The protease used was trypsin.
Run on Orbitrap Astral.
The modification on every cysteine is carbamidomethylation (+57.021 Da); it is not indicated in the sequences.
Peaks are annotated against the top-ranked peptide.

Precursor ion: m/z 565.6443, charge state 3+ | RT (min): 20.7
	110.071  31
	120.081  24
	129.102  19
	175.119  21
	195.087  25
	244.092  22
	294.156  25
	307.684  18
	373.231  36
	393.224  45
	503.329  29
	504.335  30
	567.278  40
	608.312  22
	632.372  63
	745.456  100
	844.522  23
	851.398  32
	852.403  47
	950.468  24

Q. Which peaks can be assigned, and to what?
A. 175.12 y(1) +R; 503.33 y(4) +SLK; 632.37 y(5) +E; 745.46 y(6) +L; 373.23 y(6)^2+; 844.52 y(7) +V; 195.09 b(2) +HG; 294.16 b(3) +V; 393.22 b(4) +V; 608.31 b(6) +SQ; 851.40 b(8) +DQ; 950.47 b(9) +V; 307.68 y(5)-18^2+; 244.09 int(QD); 110.07 Imm-H

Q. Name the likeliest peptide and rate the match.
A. HGVVSQDQVLESLKR (confidence 0.99)

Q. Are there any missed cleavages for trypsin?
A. 1, C-terminal to K14.

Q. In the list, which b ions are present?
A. b2, b3, b4, b6, b8 and b9.

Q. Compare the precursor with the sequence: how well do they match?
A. That is an error of 0.0 ppm, since the calculated m/z is 565.6443.

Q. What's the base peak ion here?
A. The signal at m/z 745.456 is annotated y(6): the last 6 residues (LESLKR), charge 1+.